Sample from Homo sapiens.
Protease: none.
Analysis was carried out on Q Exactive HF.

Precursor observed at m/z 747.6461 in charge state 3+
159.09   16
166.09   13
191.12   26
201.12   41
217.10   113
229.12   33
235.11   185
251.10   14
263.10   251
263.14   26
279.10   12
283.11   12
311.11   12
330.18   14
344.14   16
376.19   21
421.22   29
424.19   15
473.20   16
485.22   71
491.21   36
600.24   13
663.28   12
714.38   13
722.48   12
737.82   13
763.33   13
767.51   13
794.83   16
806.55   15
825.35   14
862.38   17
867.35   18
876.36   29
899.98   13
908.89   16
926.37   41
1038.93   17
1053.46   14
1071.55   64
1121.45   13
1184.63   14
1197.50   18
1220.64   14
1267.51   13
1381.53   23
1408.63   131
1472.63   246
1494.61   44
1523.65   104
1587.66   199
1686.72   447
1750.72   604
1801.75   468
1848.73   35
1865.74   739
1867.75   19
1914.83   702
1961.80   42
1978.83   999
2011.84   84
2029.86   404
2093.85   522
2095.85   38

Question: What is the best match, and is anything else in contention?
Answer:
#1 FDLDYDFQRDYYDRM(ox)Y | 99%

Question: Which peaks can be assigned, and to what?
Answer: 201.12 internal-DL-CO, 229.12 internal-DL, 235.11 a2, 251.10 internal-DY-CO, 263.10 b2, 279.10 internal-DY, 311.11 y2-H2O, 344.14 internal-DLD, 376.19 b3, 421.22 y3-CH4SO, 473.20 b4-H2O, 485.22 y3, 491.21 b4, 600.24 y4, 663.28 y9(2+), 862.38 y6-CH4SO, 867.35 y12-NH3(2+), 926.37 y6, 1038.93 y15-NH3(2+), 1197.50 y8, 1408.63 y10-CH4SO, 1472.63 y10, 1523.65 y11-CH4SO, 1587.66 y11, 1686.72 y12-CH4SO, 1750.72 y12, 1801.75 y13-CH4SO, 1848.73 y13-NH3, 1865.74 y13, 1914.83 y14-CH4SO, 1961.80 y14-NH3, 1978.83 y14, 2029.86 y15-CH4SO, 2093.85 y15

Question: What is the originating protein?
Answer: Heterogeneous nuclear ribonucleoproteins C1/C2 (HNRNPC, P07910), residues 122 to 137.